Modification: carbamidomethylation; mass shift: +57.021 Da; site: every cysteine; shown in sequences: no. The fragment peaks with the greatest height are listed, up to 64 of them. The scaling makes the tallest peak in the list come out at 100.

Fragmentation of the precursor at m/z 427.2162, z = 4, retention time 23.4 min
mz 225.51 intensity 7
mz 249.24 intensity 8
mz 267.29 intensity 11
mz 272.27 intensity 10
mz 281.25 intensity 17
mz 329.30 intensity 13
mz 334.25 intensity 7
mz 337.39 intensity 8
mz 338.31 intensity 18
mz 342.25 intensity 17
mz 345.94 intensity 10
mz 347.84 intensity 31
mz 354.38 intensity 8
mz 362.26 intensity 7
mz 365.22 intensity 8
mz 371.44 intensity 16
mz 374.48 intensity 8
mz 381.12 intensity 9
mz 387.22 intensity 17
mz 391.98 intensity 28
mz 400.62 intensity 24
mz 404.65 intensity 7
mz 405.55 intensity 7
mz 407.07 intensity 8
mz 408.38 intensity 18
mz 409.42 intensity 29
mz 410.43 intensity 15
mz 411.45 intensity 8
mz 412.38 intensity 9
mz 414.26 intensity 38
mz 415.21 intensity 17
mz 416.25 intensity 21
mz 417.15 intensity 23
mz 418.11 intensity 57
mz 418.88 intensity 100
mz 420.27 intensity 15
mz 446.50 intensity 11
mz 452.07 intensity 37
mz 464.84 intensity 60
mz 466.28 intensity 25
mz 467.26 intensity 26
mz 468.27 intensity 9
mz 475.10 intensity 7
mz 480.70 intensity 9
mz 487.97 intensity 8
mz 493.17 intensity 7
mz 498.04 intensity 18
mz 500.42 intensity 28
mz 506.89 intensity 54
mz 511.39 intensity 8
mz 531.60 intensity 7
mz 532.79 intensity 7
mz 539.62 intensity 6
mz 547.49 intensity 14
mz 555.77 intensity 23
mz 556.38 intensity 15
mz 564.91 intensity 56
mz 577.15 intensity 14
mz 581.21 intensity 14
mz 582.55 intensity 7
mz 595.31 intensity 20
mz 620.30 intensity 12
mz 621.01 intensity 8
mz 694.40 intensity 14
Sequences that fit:
#1 KHSPQEAPHVQYER [high]
Bonds covered: 7 of 13; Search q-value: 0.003; Species: Mus musculus; Observed mass: 1704.836 Da; Peptide ends: one end was not made by the enzyme; Order taken from the database: K1-S3, P4-Q5, P8-H9, Y12-R14
Ion assignments: {"y5++": 347.84, "b6++": 354.38, "b11+++": 414.26, "y11+++": 452.07, "y7++": 464.84, "y3+": 467.26, "y3+ isotope": 468.27, "y8++": 500.42, "b9++": 506.89, "y9++": 564.91, "y4+": 595.31, "y5+": 694.40}

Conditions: Sample: Mus musculus. Experimental condition: run type: fraction series; material: brain; extract: whole proteome, in-gel tryptic digest; fraction: 7. Digestion enzyme: trypsin. Acquired on LTQ Orbitrap with CID. Fragment m/z values are accurate only to about 0.5.